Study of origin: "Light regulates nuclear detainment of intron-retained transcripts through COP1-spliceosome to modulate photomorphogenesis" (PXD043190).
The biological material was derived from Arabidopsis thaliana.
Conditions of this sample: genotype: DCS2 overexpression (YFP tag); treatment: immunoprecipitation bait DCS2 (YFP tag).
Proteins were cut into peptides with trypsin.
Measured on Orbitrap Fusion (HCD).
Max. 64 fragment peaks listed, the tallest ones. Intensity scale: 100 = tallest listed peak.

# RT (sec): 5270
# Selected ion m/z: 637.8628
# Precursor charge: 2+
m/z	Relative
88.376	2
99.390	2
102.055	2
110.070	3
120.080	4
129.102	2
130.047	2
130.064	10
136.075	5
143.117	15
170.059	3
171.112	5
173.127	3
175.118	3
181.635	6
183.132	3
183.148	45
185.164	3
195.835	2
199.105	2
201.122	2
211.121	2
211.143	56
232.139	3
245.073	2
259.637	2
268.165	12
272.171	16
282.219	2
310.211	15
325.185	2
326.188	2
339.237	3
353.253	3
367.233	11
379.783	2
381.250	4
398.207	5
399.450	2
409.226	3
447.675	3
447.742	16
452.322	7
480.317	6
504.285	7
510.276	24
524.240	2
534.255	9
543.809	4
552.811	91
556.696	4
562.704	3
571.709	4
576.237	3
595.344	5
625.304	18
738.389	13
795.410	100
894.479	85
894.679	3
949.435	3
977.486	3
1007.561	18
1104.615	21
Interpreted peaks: y1 175.118; y2 272.171; y3 409.226; y4 510.276; y5 625.304; y6 738.389; y7 795.410; y7++ 398.207; y8 894.479; y8++ 447.742; y9 1007.561; y9++ 504.285; y10 1104.615; y10++ 552.811; b2 171.112; b3 268.165; b4 381.250; b5 480.317; y10-H2O++ 543.809; a2 143.117; a4 353.253; a5 452.322; internal IP-CO 183.148; internal IP 211.143; internal PLV 310.211; internal PLVG 367.233; internal PLVGLD 595.344; H immonium 110.070
Likeliest peptide: GIPLVGLDTHPR [99%]
Share of listed intensity explained: 84%
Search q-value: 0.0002
Precursor neutral mass: 1273.711 Da
Order taken from the database: G1-I2